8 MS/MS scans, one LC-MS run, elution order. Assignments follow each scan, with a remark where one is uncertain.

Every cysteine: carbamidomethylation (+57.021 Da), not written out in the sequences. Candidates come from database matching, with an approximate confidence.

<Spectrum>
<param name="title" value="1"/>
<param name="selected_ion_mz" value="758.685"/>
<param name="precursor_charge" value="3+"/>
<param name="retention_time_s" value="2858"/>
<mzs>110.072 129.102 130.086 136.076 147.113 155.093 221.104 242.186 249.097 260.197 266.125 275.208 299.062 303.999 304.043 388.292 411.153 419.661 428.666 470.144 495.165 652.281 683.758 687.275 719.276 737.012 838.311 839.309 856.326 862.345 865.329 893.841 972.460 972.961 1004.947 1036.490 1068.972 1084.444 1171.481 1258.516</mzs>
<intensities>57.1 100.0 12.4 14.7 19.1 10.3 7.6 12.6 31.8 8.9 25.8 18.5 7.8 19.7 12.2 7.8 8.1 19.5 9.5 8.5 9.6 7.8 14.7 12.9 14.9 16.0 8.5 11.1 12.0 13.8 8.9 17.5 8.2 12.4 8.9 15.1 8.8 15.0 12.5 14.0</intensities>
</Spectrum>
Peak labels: 147.113 = y1 +K, 275.208 = y2 +K, 388.292 = y3 +I, 266.125 = b2 +HQ, 683.758 = b10^2, 719.276 = b11^2 +A, 865.329 = b13^2 +YE, 893.841 = b14^2 +G, 129.102 = y1-H2O, 130.086 = y1-NH3, 249.097 = b2-NH3, 856.326 = b13-H2O^2, 737.012 = precursor-CH4SO^3, 110.072 = Imm-H, 136.076 = Imm-Y
Putative peptide: HQTDRM(ox)EYCEAYEGVIKK with an M+1 precursor - 0.90
Modified residues: oxidation on M6; Calculated monoisotopic mass: 2272.0253 Da; Backbone bonds with an ion: 8 of 17

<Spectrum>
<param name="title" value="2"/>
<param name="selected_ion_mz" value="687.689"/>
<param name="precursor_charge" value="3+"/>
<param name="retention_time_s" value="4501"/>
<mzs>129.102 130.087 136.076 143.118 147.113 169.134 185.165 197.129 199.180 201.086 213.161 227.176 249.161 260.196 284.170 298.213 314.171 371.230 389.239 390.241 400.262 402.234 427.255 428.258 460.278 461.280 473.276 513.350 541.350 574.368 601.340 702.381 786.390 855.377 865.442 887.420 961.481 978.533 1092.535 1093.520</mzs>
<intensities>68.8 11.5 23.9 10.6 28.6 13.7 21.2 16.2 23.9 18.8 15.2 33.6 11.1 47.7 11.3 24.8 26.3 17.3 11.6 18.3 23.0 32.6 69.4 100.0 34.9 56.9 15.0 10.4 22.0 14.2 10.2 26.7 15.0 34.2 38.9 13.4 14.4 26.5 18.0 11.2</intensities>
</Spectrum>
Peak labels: 147.113 = y1 +K, 402.234 = y4 +PSA, 473.276 = y5 +A, 601.340 = y6 +Q, 702.381 = y7 +T, 865.442 = y8 +Y, 978.533 = y9 +I, 213.161 = b2 +IV, 371.230 = b4 +SA, 887.420 = b9, 129.102 = y1-H2O, 130.087 = y1-NH3, 786.390 = y15-H2O^2, 185.165 = a2, 136.076 = Imm-Y
Putative peptide: IVSATNN(deam)GEPVIYTQAPSAK - 0.75 or IVSATN(deam)NGEPVIYTQAPSAK - 0.15

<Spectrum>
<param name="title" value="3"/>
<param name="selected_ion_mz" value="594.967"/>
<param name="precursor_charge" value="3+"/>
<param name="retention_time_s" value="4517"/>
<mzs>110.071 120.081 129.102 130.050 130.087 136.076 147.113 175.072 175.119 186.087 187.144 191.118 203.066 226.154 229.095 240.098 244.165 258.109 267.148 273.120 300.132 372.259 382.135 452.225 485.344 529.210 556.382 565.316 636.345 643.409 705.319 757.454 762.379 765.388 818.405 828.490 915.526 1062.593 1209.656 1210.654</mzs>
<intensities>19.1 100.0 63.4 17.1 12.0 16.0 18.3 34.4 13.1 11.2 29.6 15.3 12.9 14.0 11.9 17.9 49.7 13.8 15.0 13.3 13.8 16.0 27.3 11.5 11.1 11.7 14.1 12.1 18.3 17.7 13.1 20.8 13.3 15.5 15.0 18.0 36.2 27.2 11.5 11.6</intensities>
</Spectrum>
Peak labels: 147.113 = y1 +K, 244.165 = y2 +P, 372.259 = y3 +K, 485.344 = y4 +L, 556.382 = y5 +A, 643.409 = y6 +S, 757.454 = y7 +N, 828.490 = y8 +A, 915.526 = y9 +S, 1062.593 = y10 +F, 1209.656 = y11 +F, 203.066 = b2 +DS, 129.102 = y1-H2O, 130.087 = y1-NH3, 226.154 = y2-H2O, 175.072 = a2, 186.087 = internal-NA, 229.095 = internal-NN, 273.120 = internal-SAN, 300.132 = internal-NNA, 120.081 = Imm-F, 1210.654 = y11 iso1
Putative peptide: DSNNAAFFSANSALKPK with an M+1 precursor - 0.99
Modified residues: none; Calculated monoisotopic mass: 1780.8744 Da; Backbone bonds with an ion: 12 of 16

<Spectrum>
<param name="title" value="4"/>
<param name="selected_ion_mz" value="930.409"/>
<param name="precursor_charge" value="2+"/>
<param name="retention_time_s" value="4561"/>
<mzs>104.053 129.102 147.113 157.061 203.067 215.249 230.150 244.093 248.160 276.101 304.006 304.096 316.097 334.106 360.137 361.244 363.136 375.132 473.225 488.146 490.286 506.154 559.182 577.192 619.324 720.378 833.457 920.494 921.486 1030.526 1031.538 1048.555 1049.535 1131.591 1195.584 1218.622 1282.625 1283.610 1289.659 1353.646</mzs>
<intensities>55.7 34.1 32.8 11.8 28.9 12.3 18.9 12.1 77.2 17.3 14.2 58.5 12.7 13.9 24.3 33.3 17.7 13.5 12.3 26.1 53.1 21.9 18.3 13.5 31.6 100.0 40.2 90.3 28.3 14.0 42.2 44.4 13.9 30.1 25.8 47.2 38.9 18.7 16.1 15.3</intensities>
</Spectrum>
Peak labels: 147.113 = y1 +K, 248.160 = y2 +T, 361.244 = y3 +I, 490.286 = y4 +E, 619.324 = y5 +E, 720.378 = y6 +T, 833.457 = y7 +I, 920.494 = y8 +S, 1048.555 = y9 +Q, 1195.584 = y10 +M(ox), 1282.625 = y11 +S, 1353.646 = y12 +A, 203.067 = b2 +SD, 334.106 = b3 +M, 506.154 = b5 +GD, 577.192 = b6 +A, 129.102 = y1-H2O, 230.150 = y2-H2O, 1131.591 = y10-CH4SO, 1218.622 = y11-CH4SO, 1289.659 = y12-CH4SO, 316.097 = b3-H2O, 488.146 = b5-H2O, 559.182 = b6-H2O, 244.093 = internal-GDA, 276.101 = internal-M(ox)Q, 304.096 = internal-DMG, 363.136 = internal-SM(ox)Q, 375.132 = internal-MGDA, 473.225 = internal-ITEE, 104.053 = Imm-M
Putative peptide: SDMGDASM(ox)QSITEEITK with an M+1 precursor - 0.99
Modified residues: oxidation on M8; Calculated monoisotopic mass: 1857.7972 Da; Backbone bonds with an ion: 14 of 16

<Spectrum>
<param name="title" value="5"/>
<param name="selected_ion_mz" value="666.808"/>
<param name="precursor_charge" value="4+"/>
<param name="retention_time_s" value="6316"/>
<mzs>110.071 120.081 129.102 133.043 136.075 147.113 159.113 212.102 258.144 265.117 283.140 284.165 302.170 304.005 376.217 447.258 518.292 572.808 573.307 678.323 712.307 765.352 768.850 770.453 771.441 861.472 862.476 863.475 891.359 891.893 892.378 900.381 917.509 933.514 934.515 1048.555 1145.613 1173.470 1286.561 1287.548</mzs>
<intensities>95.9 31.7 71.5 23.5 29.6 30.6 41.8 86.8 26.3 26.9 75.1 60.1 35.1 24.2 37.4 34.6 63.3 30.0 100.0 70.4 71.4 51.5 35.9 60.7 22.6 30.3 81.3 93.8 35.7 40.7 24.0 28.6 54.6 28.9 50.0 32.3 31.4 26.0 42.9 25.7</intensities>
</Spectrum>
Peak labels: 147.113 = y1 +K, 376.217 = y3 +TQ, 447.258 = y4 +A, 518.292 = y5 +A, 678.323 = y6 +C, 765.352 = y7 +S, 129.102 = y1-H2O, 258.144 = y2-NH3, 1173.470 = b9-H2O, 1286.561 = b10-H2O, 712.307 = b11-H2O^2, 768.850 = b12-H2O^2, 891.893 = b14-NH3^2, 265.117 = a2, 110.071 = Imm-H, 133.043 = Imm-C(cam), 136.075 = Imm-Y
Putative peptide: EYIEHCDMLIHIMNVSCAATQK with an M+1 precursor - 0.90
Modified residues: only the fixed ones; Calculated monoisotopic mass: 2662.2012 Da; Backbone bonds with an ion: 6 of 21

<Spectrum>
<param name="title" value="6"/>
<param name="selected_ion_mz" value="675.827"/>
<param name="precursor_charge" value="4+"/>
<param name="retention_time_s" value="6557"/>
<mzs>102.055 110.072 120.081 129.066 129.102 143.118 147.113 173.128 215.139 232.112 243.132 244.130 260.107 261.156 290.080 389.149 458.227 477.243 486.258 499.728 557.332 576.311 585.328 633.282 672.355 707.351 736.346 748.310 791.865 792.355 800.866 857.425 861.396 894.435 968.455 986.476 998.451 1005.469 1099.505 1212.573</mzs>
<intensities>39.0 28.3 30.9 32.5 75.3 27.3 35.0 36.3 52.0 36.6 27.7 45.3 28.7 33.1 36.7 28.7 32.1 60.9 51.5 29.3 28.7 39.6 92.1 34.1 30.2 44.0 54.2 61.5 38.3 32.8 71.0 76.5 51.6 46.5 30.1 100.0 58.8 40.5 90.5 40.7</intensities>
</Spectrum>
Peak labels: 147.113 = y1 +K, 261.156 = y2 +N, 633.282 = y5 +EEN, 748.310 = y6 +D, 861.396 = y7 +I, 998.451 = y8 +H, 499.728 = y8^2, 1099.505 = y9 +T, 1212.573 = y10 +I, 736.346 = y12^2 +CV, 800.866 = y13^2 +E, 244.130 = b2 +KD, 486.258 = b4 +EI, 585.328 = b5 +V, 672.355 = b6 +S, 857.425 = b8 +GQ, 986.476 = b9 +E, 129.102 = y1-H2O, 791.865 = y13-H2O^2, 792.355 = y13-NH3^2, 1005.469 = y17-H2O^2, 968.455 = b9-H2O, 557.332 = a5, 215.139 = internal-IT, 232.112 = internal-CV-CO, 243.132 = internal-EI, 260.107 = internal-CV, 290.080 = internal-EC, 389.149 = internal-ECV, 102.055 = Imm-E, 110.072 = Imm-H
Putative peptide: KDEIVSGQEIECVITHIDEENNK with an M+1 precursor - 0.99
Modified residues: only the fixed ones; Calculated monoisotopic mass: 2698.2756 Da; Backbone bonds with an ion: 16 of 22

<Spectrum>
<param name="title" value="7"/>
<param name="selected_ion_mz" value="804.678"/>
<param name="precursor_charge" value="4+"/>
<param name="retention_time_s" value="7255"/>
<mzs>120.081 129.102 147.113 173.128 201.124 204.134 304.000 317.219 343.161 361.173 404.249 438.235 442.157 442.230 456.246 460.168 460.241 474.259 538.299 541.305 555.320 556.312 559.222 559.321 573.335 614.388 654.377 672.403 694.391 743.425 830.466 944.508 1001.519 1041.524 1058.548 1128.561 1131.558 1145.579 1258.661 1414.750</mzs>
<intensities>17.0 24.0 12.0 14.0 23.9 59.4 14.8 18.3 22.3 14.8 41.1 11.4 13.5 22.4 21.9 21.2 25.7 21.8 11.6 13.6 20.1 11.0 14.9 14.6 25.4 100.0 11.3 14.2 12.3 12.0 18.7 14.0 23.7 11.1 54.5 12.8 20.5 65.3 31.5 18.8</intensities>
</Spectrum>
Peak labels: 147.113 = y1 +K, 204.134 = y2 +G, 317.219 = y3 +I, 404.249 = y4 +S, 614.388 = y6 +PI, 743.425 = y7 +E, 830.466 = y8 +S, 944.508 = y9 +N, 1001.519 = y10 +G, 1058.548 = y11 +G, 1145.579 = y12 +S, 1258.661 = y13 +L, 1414.750 = y15 +GV, 201.124 = b2 +IS, 474.259 = b5 +SSV, 573.335 = b6 +V, 672.403 = b7 +V, 1131.558 = b12, 129.102 = y1-H2O, 1041.524 = y11-NH3, 1128.561 = y12-NH3, 456.246 = b5-H2O, 555.320 = b6-H2O, 654.377 = b7-H2O, 173.128 = a2, 343.161 = internal-VGEG, 361.173 = internal-SSSV
Putative peptide: ISSSVVVGEGTDIGGGASILGVLSGGNSEPISIGK with an M+2 precursor - 0.99
Modified residues: none; Calculated monoisotopic mass: 3212.6776 Da; Backbone bonds with an ion: 18 of 34

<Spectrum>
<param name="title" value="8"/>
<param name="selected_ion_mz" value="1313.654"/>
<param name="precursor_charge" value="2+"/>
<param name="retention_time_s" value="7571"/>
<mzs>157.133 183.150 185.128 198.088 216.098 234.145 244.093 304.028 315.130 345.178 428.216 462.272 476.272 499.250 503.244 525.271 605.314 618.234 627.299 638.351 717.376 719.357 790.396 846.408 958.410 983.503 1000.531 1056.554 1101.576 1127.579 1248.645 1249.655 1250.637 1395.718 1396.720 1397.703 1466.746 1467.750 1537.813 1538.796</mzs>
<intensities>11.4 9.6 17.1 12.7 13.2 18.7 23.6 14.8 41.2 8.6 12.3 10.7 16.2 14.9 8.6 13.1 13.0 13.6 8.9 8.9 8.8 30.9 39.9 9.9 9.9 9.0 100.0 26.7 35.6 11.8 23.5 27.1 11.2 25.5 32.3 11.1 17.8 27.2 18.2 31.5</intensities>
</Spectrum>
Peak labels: 234.145 = y2 +SK, 476.272 = y4 +LE, 605.314 = y5 +E, 719.357 = y6 +N, 790.396 = y7 +A, 1000.531 = y9 +PI, 1101.576 = y10 +T, 1248.645 = y11 +F, 1395.718 = y12 +F, 1466.746 = y13 +A, 185.128 = b2 +AL, 499.250 = b5 +AN(deam)Q, 345.178 = y3-H2O, 983.503 = y9-NH3, 958.410 = b10-H2O, 157.133 = a2, 198.088 = internal-QS-H2O, 216.098 = internal-QS, 244.093 = internal-N(deam)Q, 315.130 = internal-AN(deam)Q, 428.216 = internal-LAN(deam)Q, 638.351 = internal-PIANEL, 1249.655 = y11 iso1, 1396.720 = y12 iso1, 1467.750 = y13 iso1
Putative peptide: ALAN(deam)QSTDSSIAAFFTPIANELESK - 0.85 or ALANQ(deam)STDSSIAAFFTPIANELESK - 0.05 or ALANQSTDSSIAAFFTPIANELESK with an M+1 precursor - 0.05
Modified residues: deamidation on N4; Calculated monoisotopic mass: 2625.2810 Da; Backbone bonds with an ion: 12 of 24

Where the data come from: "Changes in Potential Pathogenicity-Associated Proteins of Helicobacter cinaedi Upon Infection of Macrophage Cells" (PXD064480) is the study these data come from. Sample from Helicobacter cinaedi CCUG 18818 = ATCC BAA-847. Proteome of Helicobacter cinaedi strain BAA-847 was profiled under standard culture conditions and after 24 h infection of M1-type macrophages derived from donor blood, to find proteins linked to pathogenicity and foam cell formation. Sample details: strain: ATCC BAA-847. Peptides were generated by digestion with trypsin. Data were collected on Q Exactive HF.